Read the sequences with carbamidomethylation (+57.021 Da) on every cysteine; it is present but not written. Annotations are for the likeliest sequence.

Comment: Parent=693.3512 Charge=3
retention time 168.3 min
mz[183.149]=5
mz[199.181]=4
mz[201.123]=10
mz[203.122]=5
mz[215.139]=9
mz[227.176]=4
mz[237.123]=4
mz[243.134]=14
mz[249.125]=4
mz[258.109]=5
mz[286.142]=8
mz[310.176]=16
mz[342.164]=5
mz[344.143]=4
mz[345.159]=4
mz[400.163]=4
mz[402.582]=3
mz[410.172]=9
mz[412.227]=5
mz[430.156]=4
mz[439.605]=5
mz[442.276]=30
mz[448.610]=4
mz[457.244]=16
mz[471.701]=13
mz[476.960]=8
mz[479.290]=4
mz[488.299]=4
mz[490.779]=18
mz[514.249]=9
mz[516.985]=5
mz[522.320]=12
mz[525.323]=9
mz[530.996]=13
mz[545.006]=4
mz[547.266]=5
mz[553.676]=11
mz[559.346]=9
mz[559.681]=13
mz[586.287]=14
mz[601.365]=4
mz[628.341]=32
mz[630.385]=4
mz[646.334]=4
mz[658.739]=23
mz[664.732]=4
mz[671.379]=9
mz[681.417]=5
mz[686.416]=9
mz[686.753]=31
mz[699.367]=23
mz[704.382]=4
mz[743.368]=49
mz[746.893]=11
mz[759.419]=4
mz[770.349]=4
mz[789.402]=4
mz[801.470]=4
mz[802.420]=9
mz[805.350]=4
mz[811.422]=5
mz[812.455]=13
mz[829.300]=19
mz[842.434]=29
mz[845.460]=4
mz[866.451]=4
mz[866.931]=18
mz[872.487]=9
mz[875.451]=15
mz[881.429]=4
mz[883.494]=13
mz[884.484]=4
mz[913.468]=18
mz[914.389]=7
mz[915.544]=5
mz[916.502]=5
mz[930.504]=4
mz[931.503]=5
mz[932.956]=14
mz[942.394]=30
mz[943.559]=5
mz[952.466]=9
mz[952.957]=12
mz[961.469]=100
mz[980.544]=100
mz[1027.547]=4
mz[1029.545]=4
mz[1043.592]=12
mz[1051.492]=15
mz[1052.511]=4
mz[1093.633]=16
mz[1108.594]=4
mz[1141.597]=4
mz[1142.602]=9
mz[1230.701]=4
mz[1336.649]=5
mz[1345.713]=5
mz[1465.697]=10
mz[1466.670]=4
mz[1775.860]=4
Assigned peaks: y2+ +YK = 310.176; y3+ +F = 457.244; y4+ +E = 586.287; y5+ +L = 699.367; y6+ +L = 812.455; y7+ +A = 883.494; y8+ +P = 980.544; y8++ = 490.779; y9+ +L = 1093.633; y10+ +H = 1230.701; y11+ +D = 1345.713; y12++ +F = 746.893; y13++ +E = 811.422; y14++ +Q = 875.451; y15++ +D = 932.956; y16++ +G = 961.469; y13-H2O++ = 802.420; y14-NH3++ = 866.931; y16-H2O++ = 952.466; y16-NH3++ = 952.957; int FDH = 400.163; int GDQE = 430.156; int PALLEF = 671.379
Possible sequences: {"[Carbamyl]-IGDQEFDHLPALLEFYK": "99%"}
Modifications: carbamylation on the N-terminus
Backbone bonds with an ion: 15 of 16
Protein match: Crk-like protein (CRKL, P46109)
Protein positions: 73-89
Order not fixed by the main ion series: Y16-K17

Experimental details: The origin of the sample is Homo sapiens. Sample details: run type: fraction series; material: cell lysate tryptic digest; method: 2D SCX-RP UHPLC-MS/MS, long gradients; fraction: SCX 20 mM salt step. The proteins were cleaved with trypsin. The method of fragmentation was HCD.